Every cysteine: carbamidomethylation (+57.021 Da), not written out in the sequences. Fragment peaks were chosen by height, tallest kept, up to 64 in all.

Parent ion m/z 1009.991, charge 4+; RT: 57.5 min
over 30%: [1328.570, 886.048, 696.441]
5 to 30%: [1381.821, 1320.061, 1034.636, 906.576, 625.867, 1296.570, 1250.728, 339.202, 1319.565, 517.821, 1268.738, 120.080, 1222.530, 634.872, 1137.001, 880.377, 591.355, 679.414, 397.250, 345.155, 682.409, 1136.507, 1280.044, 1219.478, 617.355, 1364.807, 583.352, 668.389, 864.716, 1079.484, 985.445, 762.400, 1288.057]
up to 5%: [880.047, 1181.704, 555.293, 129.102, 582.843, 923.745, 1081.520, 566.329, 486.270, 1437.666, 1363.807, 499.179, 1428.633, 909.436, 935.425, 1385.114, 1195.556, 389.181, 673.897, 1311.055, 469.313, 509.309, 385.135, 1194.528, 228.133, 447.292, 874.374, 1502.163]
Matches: {"KLNLNLPLQFSLPN[Deamidated]GDNSTTTNTDQNNATM[Oxidation]GEETAKK": "high, 95%"}
Formula: C168H274N48O65S
Bonds covered: 20 of 36
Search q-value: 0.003
From protein: Transcription regulatory protein SNF12 (SNF12, P53628)
Position in protein: 218-254
Taxon: Saccharomyces cerevisiae
Order taken from the database: K1-L4, G15-D16, S18-T19, T20-D24, Q25-N26, A28-T29, G31-E33, T34-K37
Peaks accounted for: 447.292 y4; 762.400 y7; 909.436 y8; 1081.520 y10; 1195.556 y11; 1437.666 y13; 985.445 y18²⁺; 1079.484 y20²⁺; 1136.507 y21²⁺; 1222.530 y23²⁺; 1280.044 y24²⁺; 1328.570 y25²⁺; 886.048 y25³⁺; 1385.114 y26²⁺; 923.745 y26³⁺; 1428.633 y27²⁺; 1502.163 y28²⁺; 469.313 b4; 583.352 b5; 696.441 b6; 397.250 b7²⁺; 906.576 b8; 1034.636 b9; 517.821 b9²⁺; 1181.704 b10; 591.355 b10²⁺; 1268.738 b11; 634.872 b11²⁺; 1381.821 b12; 129.102 y1-H2O; 1296.570 y25-CH4SO²⁺; 1319.565 y25-H2O²⁺; 1320.061 y25-NH3²⁺; 339.202 b3-NH3; 566.329 b5-NH3; 679.414 b6-NH3; 509.309 b9-NH3²⁺; 582.843 b10-NH3²⁺; 1250.728 b11-H2O; 625.867 b11-H2O²⁺; 1363.807 b12-H2O; 1364.807 b12-NH3; 682.409 b12-H2O²⁺; 228.133 int(LN); 385.135 int(PN[Deamidated]GD); 486.270 int(PLQF); 499.179 int(PN[Deamidated]GDN); 120.080 F immonium; 1137.001 y21²⁺ 13C

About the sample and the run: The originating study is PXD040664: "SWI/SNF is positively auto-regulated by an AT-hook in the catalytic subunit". Sampled organism(s): Saccharomyces cerevisiae. Conditions of this sample: material: purified SWI/SNF complex bound to nucleosomes; treatment: BS3 crosslinking; dose: 115 uM BS3; time: 2 h crosslinking. Proteins were proteolysed with trypsin. Acquisition: HCD on LTQ Orbitrap Elite.